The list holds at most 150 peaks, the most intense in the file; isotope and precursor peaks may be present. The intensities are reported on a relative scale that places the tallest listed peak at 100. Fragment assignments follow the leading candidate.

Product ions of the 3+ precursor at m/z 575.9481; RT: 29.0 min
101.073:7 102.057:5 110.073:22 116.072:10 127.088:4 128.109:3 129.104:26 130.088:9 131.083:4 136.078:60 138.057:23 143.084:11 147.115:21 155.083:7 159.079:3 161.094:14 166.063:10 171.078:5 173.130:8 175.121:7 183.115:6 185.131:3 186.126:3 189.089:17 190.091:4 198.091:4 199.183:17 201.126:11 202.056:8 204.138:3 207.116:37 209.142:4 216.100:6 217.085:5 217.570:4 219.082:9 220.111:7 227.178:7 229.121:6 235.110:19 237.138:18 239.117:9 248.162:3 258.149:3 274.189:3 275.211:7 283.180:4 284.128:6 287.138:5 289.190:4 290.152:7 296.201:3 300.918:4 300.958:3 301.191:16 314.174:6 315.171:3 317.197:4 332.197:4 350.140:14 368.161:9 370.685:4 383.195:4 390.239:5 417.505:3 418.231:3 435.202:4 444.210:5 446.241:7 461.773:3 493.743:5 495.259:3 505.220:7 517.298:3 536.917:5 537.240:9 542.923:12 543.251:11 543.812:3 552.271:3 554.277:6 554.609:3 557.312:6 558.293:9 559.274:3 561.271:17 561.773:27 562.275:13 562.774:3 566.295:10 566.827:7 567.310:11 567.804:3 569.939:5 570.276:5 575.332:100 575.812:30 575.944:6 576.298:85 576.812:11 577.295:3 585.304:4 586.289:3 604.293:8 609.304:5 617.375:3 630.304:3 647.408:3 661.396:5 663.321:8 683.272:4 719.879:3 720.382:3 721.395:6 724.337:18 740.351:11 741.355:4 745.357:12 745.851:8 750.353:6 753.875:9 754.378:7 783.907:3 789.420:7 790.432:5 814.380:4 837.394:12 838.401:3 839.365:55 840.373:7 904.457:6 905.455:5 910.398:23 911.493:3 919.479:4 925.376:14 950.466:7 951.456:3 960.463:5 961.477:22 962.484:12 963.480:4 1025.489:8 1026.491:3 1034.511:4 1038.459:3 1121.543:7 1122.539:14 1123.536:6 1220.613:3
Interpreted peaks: 147.115 -> y1 +K, 332.197 -> y3 +GQ, 495.259 -> y4 +Y, 609.304 -> y5 +N, 740.351 -> y6 +M, 1025.489 -> y9 +GEV, 1122.539 -> y10 +P, 561.773 -> y10^2+, 630.304 -> y11^2+ +H, 745.357 -> y13^2+ +TE, 542.923 -> y14^3+ +H, 237.138 -> b2 +VH, 604.293 -> b5 +TEH, 444.210 -> b8^2+ +PGE, 493.743 -> b9^2+ +V, 129.104 -> y1-18, 130.088 -> y1-17, 258.149 -> y2-17, 315.171 -> y3-17, 435.202 -> b8-18^2+, 209.142 -> a2, 576.298 -> a5, 569.939 -> precursor-18^3+, 575.944 -> precursor^3+, 284.128 -> internal PGE, 368.161 -> internal HTE, 383.195 -> internal PGEV, 505.220 -> internal HTEH, 101.073 -> imm(Q), 102.057 -> imm(E), 110.073 -> imm(H), 136.078 -> imm(Y), 562.275 -> y10^2+ M+1, 562.774 -> y10^2+ M+2, 570.276 -> precursor-18^3+ M+1, 741.355 -> y6 M+1, 1026.491 -> y9 M+1, 1123.536 -> y10 M+1
Likeliest peptide: VHTEHPGEVMNYGQK, firm, 99%
Theoretical neutral mass: 1724.7941 Da
Matched intensity: 32%
Bonds covered: 11 of 14
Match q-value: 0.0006
Source protein: DAK2 domain-containing protein (RAK27_17205, A0AAW9K3M9)
Protein positions: 292-306
Taxon: Carnobacterium maltaromaticum
Measured neutral mass: 1724.822 Da
Peptide ends: one end was not made by the enzyme

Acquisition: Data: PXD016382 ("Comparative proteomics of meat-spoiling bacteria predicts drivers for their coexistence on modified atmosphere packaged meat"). Experimental condition: material: bacterial cells; medium: meat simulation medium; time: exponential growth phase. The proteins were cleaved with trypsin. Setup: Q Exactive HF-X, HCD.